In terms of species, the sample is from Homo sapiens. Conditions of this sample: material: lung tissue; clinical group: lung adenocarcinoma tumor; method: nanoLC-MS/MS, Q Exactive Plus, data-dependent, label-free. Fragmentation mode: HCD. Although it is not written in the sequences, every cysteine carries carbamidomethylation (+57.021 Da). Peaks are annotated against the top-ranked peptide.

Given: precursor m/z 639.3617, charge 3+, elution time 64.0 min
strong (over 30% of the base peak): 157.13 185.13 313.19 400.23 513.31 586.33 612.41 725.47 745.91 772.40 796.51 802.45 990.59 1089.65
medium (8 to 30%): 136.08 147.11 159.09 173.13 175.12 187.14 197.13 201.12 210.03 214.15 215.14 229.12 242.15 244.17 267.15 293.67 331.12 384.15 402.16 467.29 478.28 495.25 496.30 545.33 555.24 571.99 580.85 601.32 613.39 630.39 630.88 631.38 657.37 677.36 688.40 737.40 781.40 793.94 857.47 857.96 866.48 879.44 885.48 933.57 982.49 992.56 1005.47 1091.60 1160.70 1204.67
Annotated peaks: 157.13 (a(2)), 175.12 (y(1)), 185.13 (b(2)), 201.12 (internal IN[Deamidated]-28), 214.15 (internal LQ-28), 229.12 (internal IN[Deamidated]), 242.15 (internal LQ), 313.19 (b(3)), 331.12 (internal N[Deamidated]NT), 400.23 (y(4)), 402.16 (internal N[Deamidated]NTA), 467.29 (y(9)(2+)), 513.31 (y(5)), 545.33 (y(11)(2+)), 580.85 (y(12)(2+)), 631.38 (y(13)(2+)), 688.40 (y(14)(2+)), 725.47 (y(7)), 737.40 (y(15)-17(2+)), 745.91 (y(15)(2+)), 793.94 (y(16)-17(2+)), 796.51 (y(8)), 802.45 (y(16)(2+)), 857.47 (y(17)-18(2+)), 857.96 (y(17)-17(2+)), 866.48 (y(17)(2+)), 933.57 (y(9)), 990.59 (y(10)), 1089.65 (y(11)), 1160.70 (y(12))
Leading candidate: ALQIN[Deamidated]NTAVGHALVLPAGR
Probability correct: 90%
Runners-up: ALQINN[Deamidated]TAVGHALVLPAGR (confidence 5%)
Same sequence; the site is what is uncertain.
Monoisotopic mass: 1915.0639 Da | From protein: Collagen alpha-3(VI) chain (COL6A3, P12111) | Species: Homo sapiens | Order taken from the database: A1-L2, L13-V14, P16-G18